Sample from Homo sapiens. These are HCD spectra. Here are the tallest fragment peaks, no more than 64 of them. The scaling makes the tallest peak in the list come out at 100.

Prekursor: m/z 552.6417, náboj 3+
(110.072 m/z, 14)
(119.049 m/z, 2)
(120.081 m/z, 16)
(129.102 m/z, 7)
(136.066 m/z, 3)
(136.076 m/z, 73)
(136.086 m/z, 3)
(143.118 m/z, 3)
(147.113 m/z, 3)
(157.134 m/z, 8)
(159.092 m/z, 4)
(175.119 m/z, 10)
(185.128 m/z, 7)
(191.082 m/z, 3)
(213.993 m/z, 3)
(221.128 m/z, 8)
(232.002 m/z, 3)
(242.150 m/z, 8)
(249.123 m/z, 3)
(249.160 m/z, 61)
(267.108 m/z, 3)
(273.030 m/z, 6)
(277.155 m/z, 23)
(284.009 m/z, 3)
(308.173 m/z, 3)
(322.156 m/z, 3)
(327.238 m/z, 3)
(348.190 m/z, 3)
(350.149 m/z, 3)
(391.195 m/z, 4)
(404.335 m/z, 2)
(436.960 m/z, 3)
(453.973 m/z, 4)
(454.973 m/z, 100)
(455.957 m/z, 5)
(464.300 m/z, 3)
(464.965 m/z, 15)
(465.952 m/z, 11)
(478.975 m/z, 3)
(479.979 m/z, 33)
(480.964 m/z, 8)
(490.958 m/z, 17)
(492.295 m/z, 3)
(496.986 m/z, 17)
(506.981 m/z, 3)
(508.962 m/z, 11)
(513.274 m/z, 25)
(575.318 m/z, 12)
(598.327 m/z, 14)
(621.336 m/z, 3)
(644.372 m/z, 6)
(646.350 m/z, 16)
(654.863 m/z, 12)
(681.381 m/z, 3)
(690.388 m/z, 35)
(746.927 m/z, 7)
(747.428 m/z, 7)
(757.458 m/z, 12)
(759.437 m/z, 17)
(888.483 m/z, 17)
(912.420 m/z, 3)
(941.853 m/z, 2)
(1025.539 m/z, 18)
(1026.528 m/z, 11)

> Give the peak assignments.
| m/z | ion |
|---|---|
| 110.072 | imm(H) |
| 136.076 | imm(Y) |
| 157.134 | int LA-CO |
| 175.119 | y1 |
| 185.128 | int LA |
| 242.150 | int AIG |
| 249.160 | a2 |
| 267.108 | int HE |
| 277.155 | b2 |
| 308.173 | int GIH |
| 348.190 | b3 |
| 391.195 | y3 |
| 513.274 | y9 2+ |
| 575.318 | y5 |
| 598.327 | y11 2+ |
| 646.350 | y6 |
| 654.863 | y12 2+ |
| 681.381 | y13-H2O 2+ |
| 690.388 | y13 2+ |
| 746.927 | y14 2+ |
| 747.428 | y14 2+ M+1 |
| 759.437 | y7 |
| 888.483 | y8 |
| 1025.539 | y9 |

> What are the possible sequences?
YLAIGIHELAAISER
Confidence in the match: near certain
Alternatives: nothing close